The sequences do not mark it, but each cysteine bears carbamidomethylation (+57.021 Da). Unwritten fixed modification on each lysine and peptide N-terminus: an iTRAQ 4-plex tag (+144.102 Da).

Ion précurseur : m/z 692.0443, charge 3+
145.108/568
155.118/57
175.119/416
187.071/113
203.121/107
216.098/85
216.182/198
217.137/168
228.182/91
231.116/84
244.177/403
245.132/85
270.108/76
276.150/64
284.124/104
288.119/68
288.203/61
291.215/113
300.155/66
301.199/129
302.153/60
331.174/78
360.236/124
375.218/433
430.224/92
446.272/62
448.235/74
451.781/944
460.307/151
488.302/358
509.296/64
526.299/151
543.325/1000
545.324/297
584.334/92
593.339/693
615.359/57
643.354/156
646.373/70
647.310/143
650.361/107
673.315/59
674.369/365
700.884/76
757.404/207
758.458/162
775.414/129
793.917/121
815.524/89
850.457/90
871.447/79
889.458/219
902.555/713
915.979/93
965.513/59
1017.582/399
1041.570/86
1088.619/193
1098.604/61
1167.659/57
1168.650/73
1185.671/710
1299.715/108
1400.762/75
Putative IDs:
1) VMLGETNPADSKPGTIR: 99%
Chemical formula: C83[13C]6H152N24[15N]2O28S
Calculated mass: 2073.1132 Da
Mass error: -1.0 ppm
Share of listed intensity explained: 88%
Bond coverage: 15 of 16
Precursor neutral mass: 2073.111 Da
Stretches of unproven order: G14-T15
Annotation:
145.108/568 <cleaved tag>
155.118/57 <none>
175.119/416 <y1>
187.071/113 <internal-GE>
203.121/107 <none>
216.098/85 <internal-TN>
216.182/198 <a1>
217.137/168 <internal-ML-CO>
228.182/91 <none>
231.116/84 <none>
244.177/403 <b1>
245.132/85 <internal-ML>
270.108/76 <internal-GET-H2O>
276.150/64 <none>
284.124/104 <internal-PAD>
288.119/68 <internal-GET>
288.203/61 <y2>
291.215/113 <none>
300.155/66 <internal-LGE>
301.199/129 <none>
302.153/60 <internal-MLG>
331.174/78 <none>
360.236/124 <internal-SK>
375.218/433 <b2>
430.224/92 <none>
446.272/62 <y4>
448.235/74 <none>
451.781/944 <y7++>
460.307/151 <a3>
488.302/358 <b3>
509.296/64 <y8++>
526.299/151 <y5-NH3>
543.325/1000 <y5>
545.324/297 <b4>
584.334/92 <y10-H2O++>
593.339/693 <y10++>
615.359/57 <none>
643.354/156 <internal-PADSK>
646.373/70 <a5>
647.310/143 <none>
650.361/107 <y11++>
673.315/59 <none>
674.369/365 <b5>
700.884/76 <y12++>
757.404/207 <b6-H2O>
758.458/162 <none>
775.414/129 <b6>
793.917/121 <y14++>
815.524/89 <y6>
850.457/90 <y15++>
871.447/79 <b7-H2O>
889.458/219 <b7>
902.555/713 <y7>
915.979/93 <y16++>
965.513/59 <none>
1017.582/399 <y8>
1041.570/86 <none>
1088.619/193 <y9>
1098.604/61 <none>
1167.659/57 <y10-H2O>
1168.650/73 <y10-NH3>
1185.671/710 <y10>
1299.715/108 <y11>
1400.762/75 <y12>

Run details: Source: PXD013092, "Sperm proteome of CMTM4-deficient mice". This sample is of Mus musculus origin. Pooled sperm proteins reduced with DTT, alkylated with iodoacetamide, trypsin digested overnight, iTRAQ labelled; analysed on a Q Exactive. Recorded for this sample: material: sperm; itraq mix: Cmtm4 knockout and wild type. Proteins were subjected to digestion with trypsin. MS instrument: Q Exactive.